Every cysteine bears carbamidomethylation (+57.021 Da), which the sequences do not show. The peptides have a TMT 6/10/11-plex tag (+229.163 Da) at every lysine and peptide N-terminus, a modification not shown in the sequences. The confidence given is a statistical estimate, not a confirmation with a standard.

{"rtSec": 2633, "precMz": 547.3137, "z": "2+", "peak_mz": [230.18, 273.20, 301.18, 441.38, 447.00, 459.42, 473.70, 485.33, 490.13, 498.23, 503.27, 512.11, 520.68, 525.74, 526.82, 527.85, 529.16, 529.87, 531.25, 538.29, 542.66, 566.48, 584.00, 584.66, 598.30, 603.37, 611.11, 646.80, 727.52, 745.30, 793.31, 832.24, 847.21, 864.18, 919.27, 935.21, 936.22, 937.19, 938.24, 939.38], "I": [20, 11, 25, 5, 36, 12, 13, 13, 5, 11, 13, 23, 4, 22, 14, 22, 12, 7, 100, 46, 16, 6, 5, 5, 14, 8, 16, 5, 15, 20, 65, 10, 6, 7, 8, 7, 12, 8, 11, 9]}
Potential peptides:
1. APSLFSSR (very strong, 99%)
Mods: only the fixed ones; Chemical formula: C46[13C]4H81N12[15N]O14; Calculated mass: 1092.6130 Da; Explained intensity: 32%; Backbone bonds with an ion: 6 of 7; Stretches of unproven order: P2-S3
Peak labels: a1 at 273.20; b1 at 301.18; b3 at 485.33; precursor-H2O 2+ at 538.29; b4 at 598.30; b5 at 745.30; y7 at 793.31; b6 at 832.24; b7 at 919.27

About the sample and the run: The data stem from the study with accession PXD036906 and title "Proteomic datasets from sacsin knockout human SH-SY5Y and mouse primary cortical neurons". Origin (species): Mus musculus. Enzyme used for proteolysis: trypsin. Fragmentation was carried out by CID. Fragment tolerance: 0.5 m/z.